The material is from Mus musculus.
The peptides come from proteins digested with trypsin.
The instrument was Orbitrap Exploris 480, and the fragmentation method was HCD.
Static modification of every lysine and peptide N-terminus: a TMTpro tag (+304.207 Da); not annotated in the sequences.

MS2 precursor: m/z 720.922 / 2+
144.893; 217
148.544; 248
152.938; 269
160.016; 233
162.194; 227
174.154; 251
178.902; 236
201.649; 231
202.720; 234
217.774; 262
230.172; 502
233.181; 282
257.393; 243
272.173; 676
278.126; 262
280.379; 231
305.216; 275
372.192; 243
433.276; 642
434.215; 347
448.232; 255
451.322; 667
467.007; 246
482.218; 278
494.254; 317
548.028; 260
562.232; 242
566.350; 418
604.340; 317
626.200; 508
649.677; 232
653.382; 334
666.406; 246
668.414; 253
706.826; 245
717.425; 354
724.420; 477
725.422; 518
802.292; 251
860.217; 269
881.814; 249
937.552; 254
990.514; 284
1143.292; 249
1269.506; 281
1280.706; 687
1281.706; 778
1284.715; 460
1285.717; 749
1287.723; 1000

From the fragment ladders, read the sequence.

Precursor m/z = 720.922, charge = 2+, neutral mass = 1439.829 Da.

y series | from C-terminus | start H2O + H+ (19.018):
y1 451.322: +432.304 = K(+304.21)
y2 566.350: +115.028 = D
y3 653.382: +87.032 = S
y4 724.420: +71.038 = A
Step from the final y ion to the whole peptide (MH+): 716.42 = an unassigned stretch

For the b series, read from the N-terminus and start from a proton (1.007):
b1 433.276: +432.269 = Q with the terminal +304.21
b3 604.340: +171.064 = maybe G + N; order not shown
b4 717.425: +113.085 = L/I
b ion 990.514: +273.089 = an unassigned stretch
(MH+ - H2O) less the final b ion: 432.31 = K(+304.21)

So far the sequence reads Q(171.064 Da)LASDK, with masses in place of the unread parts. Mass does not tell L from I, so L stands for either.

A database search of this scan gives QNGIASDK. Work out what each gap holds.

171.064 Da is NG, whose residues add up to 171.064.
Its calculated mass is 1439.823 Da, and the precursor gives 1439.829.

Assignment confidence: 99%
Annotation:
451.322: y1
566.350: y2
653.382: y3
724.420: y4
433.276: b1
604.340: b3
717.425: b4
990.514: b7
305.216: intact tag